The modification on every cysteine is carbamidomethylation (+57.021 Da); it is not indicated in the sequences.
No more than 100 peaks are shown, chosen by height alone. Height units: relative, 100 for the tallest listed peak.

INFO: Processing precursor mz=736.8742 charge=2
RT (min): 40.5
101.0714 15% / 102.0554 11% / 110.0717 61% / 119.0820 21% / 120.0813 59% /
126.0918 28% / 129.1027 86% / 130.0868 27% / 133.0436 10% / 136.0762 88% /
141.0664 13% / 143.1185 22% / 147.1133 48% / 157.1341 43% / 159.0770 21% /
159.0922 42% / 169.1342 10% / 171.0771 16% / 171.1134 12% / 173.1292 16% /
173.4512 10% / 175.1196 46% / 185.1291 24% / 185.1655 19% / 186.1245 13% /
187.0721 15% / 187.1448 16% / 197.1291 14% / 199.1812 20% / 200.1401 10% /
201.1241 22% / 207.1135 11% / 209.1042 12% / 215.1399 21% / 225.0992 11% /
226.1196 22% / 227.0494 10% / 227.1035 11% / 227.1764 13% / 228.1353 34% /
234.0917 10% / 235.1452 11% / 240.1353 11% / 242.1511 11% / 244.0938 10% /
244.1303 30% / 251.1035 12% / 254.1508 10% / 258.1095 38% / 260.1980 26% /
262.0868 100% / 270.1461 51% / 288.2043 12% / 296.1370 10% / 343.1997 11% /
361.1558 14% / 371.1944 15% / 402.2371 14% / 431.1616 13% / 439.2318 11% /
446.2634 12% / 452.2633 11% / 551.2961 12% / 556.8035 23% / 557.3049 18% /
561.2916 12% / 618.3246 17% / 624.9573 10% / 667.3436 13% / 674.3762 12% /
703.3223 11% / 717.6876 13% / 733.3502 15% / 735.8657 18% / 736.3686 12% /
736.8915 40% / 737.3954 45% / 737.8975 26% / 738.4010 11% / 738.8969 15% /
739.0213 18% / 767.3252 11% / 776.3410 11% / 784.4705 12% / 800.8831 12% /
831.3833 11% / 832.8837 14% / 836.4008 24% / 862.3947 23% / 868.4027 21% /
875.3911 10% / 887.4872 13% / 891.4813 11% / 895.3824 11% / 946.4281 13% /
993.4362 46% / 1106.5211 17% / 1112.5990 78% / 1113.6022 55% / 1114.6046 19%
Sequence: TCVPQNVIDGELK (99%)
Mods: only the fixed ones
Molecular formula: C62H105N17O22S
Calculated mass: 1471.7341 Da
Bond coverage: 8 of 12
Measured neutral mass: 1471.734 Da
Order not shown by the fragments: T1-C2, P4-Q5, N6-V7, G10-E11
Assigned peaks:
262.0868  b2
129.1027  y1-H2O
1112.5990  y10
1113.6022  y10+i
147.1133  y1
130.0868  y1-NH3
260.1980  y2
556.8035  y10(2+)
1114.6046  y10+2i
557.3049  y10(2+)+i
101.0714  imm Q
361.1558  b3
887.4872  y8
446.2634  y4
561.2916  y5
674.3762  y6
102.0554  imm E
133.0436  imm C(cam)
234.0917  a2

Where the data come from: Sample details: organism: mouse cecal microbiota; treatment: 100% U-13C glucose labelling; medium: deoxygenated M9 medium with 0.3 g/L sodium thioglycolate; setting: anaerobic incubation. The protein sample was treated with trypsin for digestion. The measurements used Orbitrap Fusion Lumos as the mass spectrometer and HCD for fragmentation.